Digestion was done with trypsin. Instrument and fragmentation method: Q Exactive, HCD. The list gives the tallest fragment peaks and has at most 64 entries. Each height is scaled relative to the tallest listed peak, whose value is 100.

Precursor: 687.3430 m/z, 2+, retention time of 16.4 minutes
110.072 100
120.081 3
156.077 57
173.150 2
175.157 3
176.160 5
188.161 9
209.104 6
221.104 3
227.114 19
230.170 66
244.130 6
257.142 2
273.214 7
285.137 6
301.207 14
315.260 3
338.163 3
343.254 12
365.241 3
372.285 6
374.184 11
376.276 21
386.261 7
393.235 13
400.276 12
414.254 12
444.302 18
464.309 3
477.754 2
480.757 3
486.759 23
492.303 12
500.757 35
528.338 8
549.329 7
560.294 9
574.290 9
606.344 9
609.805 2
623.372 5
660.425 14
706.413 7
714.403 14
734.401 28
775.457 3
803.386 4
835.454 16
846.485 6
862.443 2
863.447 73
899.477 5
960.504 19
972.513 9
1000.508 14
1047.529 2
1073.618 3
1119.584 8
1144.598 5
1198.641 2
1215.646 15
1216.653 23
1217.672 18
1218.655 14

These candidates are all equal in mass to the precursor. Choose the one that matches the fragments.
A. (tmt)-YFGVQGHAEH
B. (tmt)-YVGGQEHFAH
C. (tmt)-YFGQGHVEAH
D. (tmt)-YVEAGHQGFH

Answer: B ((tmt)-YVGGQEHFAH). The b and y ions that match come to 3 for A, 13 for B, 5 for C and 4 for D.

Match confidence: 99%
Peak assignments: 156.077 [y1], 227.114 [y2], 374.184 [y3], 393.235 [b1], 492.303 [b2], 549.329 [b3], 606.344 [b4], 734.401 [b5], 863.447 [b6], 1000.508 [b7], 500.757 [b7++], 574.290 [b8++], 609.805 [b9++], 209.104 [y2-H2O], 365.241 [a1], 464.309 [a2], 706.413 [a5], 835.454 [a6], 972.513 [a7], 257.142 [int(HF-CO)], 285.137 [int(HF)], 110.072 [immonium H], 120.081 [immonium F], 230.170 [tag ion]